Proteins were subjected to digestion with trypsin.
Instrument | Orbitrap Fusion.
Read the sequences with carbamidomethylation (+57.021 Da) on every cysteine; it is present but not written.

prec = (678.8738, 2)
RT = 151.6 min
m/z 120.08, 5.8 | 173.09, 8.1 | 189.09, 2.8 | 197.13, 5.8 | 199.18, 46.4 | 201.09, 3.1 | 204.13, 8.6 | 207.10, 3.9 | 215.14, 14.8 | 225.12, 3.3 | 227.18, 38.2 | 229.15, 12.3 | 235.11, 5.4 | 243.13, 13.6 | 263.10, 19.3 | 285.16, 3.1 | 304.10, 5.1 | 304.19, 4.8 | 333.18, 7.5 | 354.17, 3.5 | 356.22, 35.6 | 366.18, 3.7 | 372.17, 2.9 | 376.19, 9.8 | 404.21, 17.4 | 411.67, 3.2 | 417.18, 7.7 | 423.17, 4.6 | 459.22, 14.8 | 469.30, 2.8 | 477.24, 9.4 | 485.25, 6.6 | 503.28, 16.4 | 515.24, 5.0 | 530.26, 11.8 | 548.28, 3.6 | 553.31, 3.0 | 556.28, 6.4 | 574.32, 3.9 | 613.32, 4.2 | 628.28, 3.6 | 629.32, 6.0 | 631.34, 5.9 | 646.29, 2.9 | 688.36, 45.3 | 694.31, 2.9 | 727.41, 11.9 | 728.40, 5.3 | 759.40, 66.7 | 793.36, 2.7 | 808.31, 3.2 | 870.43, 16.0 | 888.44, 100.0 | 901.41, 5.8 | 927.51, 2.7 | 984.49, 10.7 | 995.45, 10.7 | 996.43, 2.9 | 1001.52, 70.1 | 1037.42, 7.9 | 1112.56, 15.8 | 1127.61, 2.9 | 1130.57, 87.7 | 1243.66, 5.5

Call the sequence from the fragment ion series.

The precursor's neutral mass is 1355.733 Da, given m/z 678.8738 and charge 2+.

Starting from water plus a proton (19.018), the y series reads from the C-terminus:
y2 204.13: +185.11 = a gap that fits G + K (order open)
y3 333.18: +129.05 = E
y4 404.21: +71.03 = A
y5 503.28: +99.07 = V
y6 631.34: +128.06 = Q
y7 688.36: +57.02 = G
y8 759.40: +71.04 = A
y9 888.44: +129.04 = E
y10 1001.52: +113.08 = L/I
y11 1130.57: +129.05 = E
y12 1243.66: +113.09 = L/I
Interval from the last y ion to the full peptide (MH+): 113.08 = L/I

Stepping through the b ions from the N-terminus, beginning from a proton (1.007):
b2 227.18: +226.17 = a mass that would fit L/I + L/I
b3 356.22: +129.04 = E
b4 469.30: +113.08 = L/I

Reading, N- to C-terminus: LLELEAGQVAE[185.11 Da] (unresolved stretches are given as masses). Each L may be isoleucine.

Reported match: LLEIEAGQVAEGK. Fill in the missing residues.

- GK: calculated 185.116, observed 185.11
Whole peptide: calculated 1355.730 Da, measured 1355.733.

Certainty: 99%
Fragment annotation: 204.13 y2, 333.18 y3, 404.21 y4, 503.28 y5, 631.34 y6, 688.36 y7, 759.40 y8, 888.44 y9, 1001.52 y10, 1130.57 y11, 1243.66 y12, 227.18 b2, 356.22 b3, 469.30 b4, 870.43 y9-H2O, 1112.56 y11-H2O, 199.18 a2, 173.09 int EA-CO, 201.09 int EA, 215.14 int LE-CO, 225.12 int LE-H2O, 243.13 int LE, 285.16 int GQV, 354.17 int EIE-H2O, 372.17 int EIE